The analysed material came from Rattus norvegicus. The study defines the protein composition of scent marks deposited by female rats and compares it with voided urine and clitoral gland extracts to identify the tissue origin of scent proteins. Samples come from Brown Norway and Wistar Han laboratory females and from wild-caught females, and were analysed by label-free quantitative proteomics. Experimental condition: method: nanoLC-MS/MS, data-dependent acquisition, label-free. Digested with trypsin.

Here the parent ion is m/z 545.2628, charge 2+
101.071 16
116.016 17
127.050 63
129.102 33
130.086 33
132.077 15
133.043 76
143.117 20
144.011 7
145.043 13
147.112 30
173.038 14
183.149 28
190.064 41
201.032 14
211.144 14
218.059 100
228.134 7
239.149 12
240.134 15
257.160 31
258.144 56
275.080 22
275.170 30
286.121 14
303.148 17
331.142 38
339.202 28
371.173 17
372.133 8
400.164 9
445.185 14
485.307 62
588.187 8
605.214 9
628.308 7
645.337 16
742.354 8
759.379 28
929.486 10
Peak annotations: 147.112 (y(1)) | 275.170 (y(2)) | 485.307 (y(4)) | 645.337 (y(5)) | 759.379 (y(6)) | 929.486 (y(8)) | 218.059 (b(2)) | 331.142 (b(3)) | 445.185 (b(4)) | 605.214 (b(5)) | 129.102 (y(1)-H2O) | 130.086 (y(1)-NH3) | 257.160 (y(2)-H2O) | 258.144 (y(2)-NH3) | 628.308 (y(5)-NH3) | 742.354 (y(6)-NH3) | 588.187 (b(5)-NH3) | 133.043 (a(1)) | 190.064 (a(2)) | 303.148 (a(3)) | 183.149 (int(PI-CO)) | 211.144 (int(PI)) | 228.134 (int(IN)) | 275.080 (int(NC[+57.0215])) | 339.202 (int(PIQ)) | 371.173 (int(C[+57.0215]PI)) | 372.133 (int(NC[+57.0215]P)) | 101.071 (Q immonium)
Sequences that fit:
  C[+57.0215]GINC[+57.0215]PIQK: high, 99%
Mods: carbamidomethylation on C1 and carbamidomethylation on C5
Molecular formula: C44H76N14O14S2
Monoisotopic mass: 1088.5107 Da
Precursor error: +0.3 ppm
Backbone bonds with an ion: 7 of 8
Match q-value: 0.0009
Source protein: NPC intracellular cholesterol transporter 2 (Npc2, F7FJQ3)
Location: 127-135
Taxon: Rattus norvegicus
Precursor neutral mass: 1088.511 Da